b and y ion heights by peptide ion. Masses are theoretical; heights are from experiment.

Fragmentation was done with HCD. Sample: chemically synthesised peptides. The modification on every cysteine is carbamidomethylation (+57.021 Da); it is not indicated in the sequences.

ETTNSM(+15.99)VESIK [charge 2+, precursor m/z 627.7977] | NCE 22
147.1128	779	y1
231.0975	380	b2
260.1969	250	y2
332.1452	60	b3
347.2289	949	y3
405.2073	20	y7 2+
446.1881	80	b4
462.2288	260	y8 2+
476.2715	759	y4
512.7526	999	y9 2+
533.2202	60	b5
563.2764	170	y10 2+
575.3399	579	y5
680.2556	40	b6
722.3753	430	y6
779.3240	50	b7
809.4073	799	y7
908.3666	70	b8
923.4503	420	y8
995.3986	10	b9
1024.4979	470	y9
1108.4827	30	b10

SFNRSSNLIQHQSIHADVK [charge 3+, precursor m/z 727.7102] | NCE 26
147.1128	180	y1
246.1812	490	y2
453.7250	120	b8 2+
517.7725	100	y9 2+
569.3042	60	y5
581.8018	70	y10 2+
642.8258	150	b11 2+
706.8551	150	b12 2+
750.3711	80	b13 2+
769.4203	180	y7
806.9131	90	b14 2+
838.9394	120	y15 2+
897.4789	70	y8
906.4428	150	b8
910.9612	130	b16 2+
968.4746	999	b17 2+
1018.0089	150	b18 2+
1019.5269	140	b9
1034.5377	120	y9
1147.5854	170	b10

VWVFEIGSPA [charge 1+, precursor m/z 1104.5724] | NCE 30
187.1077	450	y2
286.1550	999	b2
331.1612	60	y4
385.2234	539	b3
444.2453	110	y5
532.2918	140	b4
661.3344	290	b5
774.4185	160	b6
819.4247	60	y8
831.4399	80	b7
918.4720	110	b8

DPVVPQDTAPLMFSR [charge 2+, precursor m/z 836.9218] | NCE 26
213.0870	30	b2
312.1554	450	b3
409.2194	10	y3
411.2238	270	b4
631.8135	420	y11 2+
681.3477	80	y12 2+
750.3967	50	y6
821.4338	20	y7
922.4815	50	y8
1037.5084	50	y9
1165.5670	20	y10
1262.6198	999	y11
1361.6882	50	y12

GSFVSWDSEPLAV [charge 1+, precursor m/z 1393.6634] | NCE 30
189.1234	100	y2
292.1292	310	b3
391.1976	330	b4
399.2602	999	y4
478.2296	210	b5
528.3028	70	y5
664.3090	100	b6
779.3359	90	b7
995.4105	100	b9

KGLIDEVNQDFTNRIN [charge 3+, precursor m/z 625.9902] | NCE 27
133.0608	390	y1
186.1237	10	b2
246.1448	90	y2
299.2078	70	b3
309.1719	50	y5 2+
328.6843	20	b6 2+
378.2185	40	b7 2+
382.7061	120	y6 2+
402.2459	90	y3
412.2918	300	b4
435.2400	120	b8 2+
499.2693	210	b9 2+
504.2489	70	y8 2+
516.2889	470	y4
527.3188	140	b5
556.7828	190	b10 2+
561.2703	60	y9 2+
617.3365	999	y5
656.3614	480	b6
680.8408	50	b12 2+
755.4298	689	b7
764.4050	649	y6
815.9128	250	b14 2+
869.4727	320	b8
872.4548	250	b15 2+
879.4319	450	y7
997.5313	50	b9
1007.4905	70	y8
1112.5582	210	b10
1121.5334	20	y9

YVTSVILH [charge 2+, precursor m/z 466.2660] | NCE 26
156.0768	200	y1
263.1390	340	b2
269.1608	180	y2
364.1867	40	b3
382.2449	80	y3
481.3133	60	y4
568.3453	120	y5
669.3930	999	y6
768.4614	80	y7

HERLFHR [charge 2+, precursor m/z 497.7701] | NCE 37
175.1190	999	y1
267.1088	150	b2
312.1779	110	y2
364.7194	80	y5 2+
410.7143	110	b6 2+
423.2099	80	b3
429.2407	60	y6 2+
459.2463	130	y3
572.3303	150	y4
683.3624	150	b5
820.4213	170	b6

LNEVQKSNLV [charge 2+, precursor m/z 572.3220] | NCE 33
118.0863	170	y1
228.1343	999	b2
231.1703	200	y2
357.1768	689	b3
432.2453	10	y4
456.2453	120	b4
457.2405	120	b8 2+
513.7825	60	b9 2+
515.7800	10	y9 2+
560.3402	300	y5
584.3038	60	b5
688.3988	390	y6
712.3988	50	b6
787.4672	290	y7
799.4308	150	b7
913.4738	290	b8
916.5098	290	y8
1026.5579	60	b9
1030.5527	120	y9

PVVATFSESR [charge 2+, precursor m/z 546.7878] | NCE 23
197.1284	609	b2
262.1510	60	y2
296.1969	280	b3
367.2340	160	b4
391.1936	20	y3
448.7273	20	y8 2+
468.2816	70	b5
478.2256	90	y4
615.3501	20	b6
625.2940	170	y5
726.3417	320	y6
797.3788	519	y7
831.4247	20	b8
896.4472	999	y8
995.5156	100	y9